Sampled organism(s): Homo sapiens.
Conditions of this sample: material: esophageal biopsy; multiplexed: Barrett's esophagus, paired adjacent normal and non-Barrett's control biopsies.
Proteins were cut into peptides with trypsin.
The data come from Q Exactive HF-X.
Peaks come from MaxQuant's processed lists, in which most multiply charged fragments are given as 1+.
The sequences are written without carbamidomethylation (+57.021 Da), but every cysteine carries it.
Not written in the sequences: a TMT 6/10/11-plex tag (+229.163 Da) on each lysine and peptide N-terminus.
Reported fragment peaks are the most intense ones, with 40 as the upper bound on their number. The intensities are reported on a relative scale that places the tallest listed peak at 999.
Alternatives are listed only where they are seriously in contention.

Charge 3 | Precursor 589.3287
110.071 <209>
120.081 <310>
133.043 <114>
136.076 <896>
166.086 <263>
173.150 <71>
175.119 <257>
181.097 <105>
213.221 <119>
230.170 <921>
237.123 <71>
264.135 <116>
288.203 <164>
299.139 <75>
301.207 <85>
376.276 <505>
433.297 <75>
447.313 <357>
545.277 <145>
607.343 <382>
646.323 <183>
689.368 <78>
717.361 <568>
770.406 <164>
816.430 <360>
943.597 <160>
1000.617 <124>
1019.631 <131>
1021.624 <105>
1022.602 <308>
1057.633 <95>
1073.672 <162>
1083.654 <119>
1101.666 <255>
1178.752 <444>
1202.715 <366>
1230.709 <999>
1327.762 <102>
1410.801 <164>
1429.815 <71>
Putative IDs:
1. QKVEGTEPTTAF | 99%
Formula: C73[13C]8H130N16[15N]2O25; Precursor mass error: -1.2 ppm; Matched intensity: 43%; Cleavages seen: 7 of 11; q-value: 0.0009; Protein: Nucleolin (NCL, P19338); Position in protein: 296-307; Protein's organism: Homo sapiens; Observed mass: 1764.964 Da; Specificity: one end was not made by the enzyme; Order taken from the database: Q1-E4
Ions assigned: 120.081 imm F, 166.086 y1, 230.170 intact tag, 237.123 y2, 607.343 b7-NH3++, 943.597 b4, 1000.617 b5, 1073.672 a6, 1083.654 b6-H2O, 1101.666 b6, 1202.715 a7, 1230.709 b7, 1327.762 b8, 1410.801 b9-H2O